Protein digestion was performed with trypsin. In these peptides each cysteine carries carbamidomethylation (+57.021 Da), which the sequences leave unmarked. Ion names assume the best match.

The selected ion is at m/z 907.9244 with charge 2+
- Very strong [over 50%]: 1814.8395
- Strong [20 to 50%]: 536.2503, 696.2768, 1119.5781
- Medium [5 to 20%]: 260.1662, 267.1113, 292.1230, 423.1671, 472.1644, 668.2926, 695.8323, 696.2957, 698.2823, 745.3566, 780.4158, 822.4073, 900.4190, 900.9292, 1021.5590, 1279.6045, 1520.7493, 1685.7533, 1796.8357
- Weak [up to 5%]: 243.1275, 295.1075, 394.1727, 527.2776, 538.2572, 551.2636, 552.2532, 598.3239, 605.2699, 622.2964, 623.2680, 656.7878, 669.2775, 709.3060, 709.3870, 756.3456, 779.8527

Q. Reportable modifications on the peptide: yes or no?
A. No, none.

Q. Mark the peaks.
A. {"267.1113": "a(2)", "295.1075": "b(2)", "423.1671": "b(3)", "536.2503": "b(4)", "551.2636": "y(4)", "605.2699": "y(5)-17", "622.2964": "y(5)", "696.2768": "b(5)", "822.4073": "y(7)", "1119.5781": "y(10)", "1279.6045": "y(11)", "1520.7493": "y(13)", "1814.8395": "prec"}

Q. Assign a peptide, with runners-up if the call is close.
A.
1. MYQLCPSILSADFNR (prob. 99%)

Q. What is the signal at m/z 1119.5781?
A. m/z 1119.5781 represents y(10), namely the last 10 residues (PSILSADFNR), charge 1+.

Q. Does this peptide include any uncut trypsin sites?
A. No.

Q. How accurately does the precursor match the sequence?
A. By calculation the m/z is 907.9318, which means an error of -8.2 ppm.